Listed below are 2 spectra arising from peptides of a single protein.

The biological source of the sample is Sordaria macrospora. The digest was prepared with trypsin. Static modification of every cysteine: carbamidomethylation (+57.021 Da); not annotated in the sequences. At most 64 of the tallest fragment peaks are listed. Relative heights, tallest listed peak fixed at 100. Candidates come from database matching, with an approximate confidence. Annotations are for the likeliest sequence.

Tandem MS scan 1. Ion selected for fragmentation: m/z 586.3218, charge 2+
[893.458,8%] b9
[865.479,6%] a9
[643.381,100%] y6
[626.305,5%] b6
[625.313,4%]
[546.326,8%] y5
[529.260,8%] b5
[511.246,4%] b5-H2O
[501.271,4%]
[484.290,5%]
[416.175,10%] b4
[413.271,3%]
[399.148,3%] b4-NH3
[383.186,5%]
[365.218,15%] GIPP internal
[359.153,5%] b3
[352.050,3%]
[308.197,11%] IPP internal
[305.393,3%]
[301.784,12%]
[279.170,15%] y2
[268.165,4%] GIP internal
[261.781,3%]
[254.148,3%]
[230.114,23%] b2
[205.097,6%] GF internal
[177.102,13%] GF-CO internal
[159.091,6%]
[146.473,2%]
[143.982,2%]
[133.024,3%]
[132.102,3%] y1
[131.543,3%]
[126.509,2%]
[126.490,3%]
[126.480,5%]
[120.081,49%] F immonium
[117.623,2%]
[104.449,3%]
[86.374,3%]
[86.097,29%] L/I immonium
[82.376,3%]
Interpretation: TQEGIPPLGFL, probability 0.99

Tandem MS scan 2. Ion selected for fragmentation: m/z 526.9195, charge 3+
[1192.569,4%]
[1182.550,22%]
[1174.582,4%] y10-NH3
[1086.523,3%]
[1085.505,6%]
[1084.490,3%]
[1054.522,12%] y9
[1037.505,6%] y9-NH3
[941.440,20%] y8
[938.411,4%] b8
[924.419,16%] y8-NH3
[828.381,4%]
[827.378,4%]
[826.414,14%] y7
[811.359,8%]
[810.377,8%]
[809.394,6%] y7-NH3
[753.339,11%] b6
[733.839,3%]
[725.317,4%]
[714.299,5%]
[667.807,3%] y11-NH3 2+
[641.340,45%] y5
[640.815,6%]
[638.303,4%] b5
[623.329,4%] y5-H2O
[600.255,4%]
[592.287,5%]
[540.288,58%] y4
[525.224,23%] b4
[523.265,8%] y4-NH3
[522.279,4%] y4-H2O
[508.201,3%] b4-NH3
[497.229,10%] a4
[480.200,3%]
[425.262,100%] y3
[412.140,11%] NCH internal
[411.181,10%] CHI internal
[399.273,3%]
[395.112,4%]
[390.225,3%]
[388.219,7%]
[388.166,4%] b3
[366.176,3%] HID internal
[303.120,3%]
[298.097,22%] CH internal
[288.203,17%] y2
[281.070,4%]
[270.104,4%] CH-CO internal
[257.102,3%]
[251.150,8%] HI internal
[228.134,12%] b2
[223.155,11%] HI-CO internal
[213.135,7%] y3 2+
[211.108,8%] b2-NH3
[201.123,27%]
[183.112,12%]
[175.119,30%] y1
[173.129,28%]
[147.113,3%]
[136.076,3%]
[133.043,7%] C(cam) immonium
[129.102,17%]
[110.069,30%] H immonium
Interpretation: LNCHIDGQTN(+0.98)HLR, probability 0.99

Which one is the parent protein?
Ubiquitin carboxyl-terminal hydrolase (SMACR_06800, A0A8S8ZPZ3).

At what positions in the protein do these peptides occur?
TQEGIPPLGFL (163-173), LNCHIDGQTNHLR (263-275).

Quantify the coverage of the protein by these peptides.
They account for 24 of the protein's 549 residues (4%).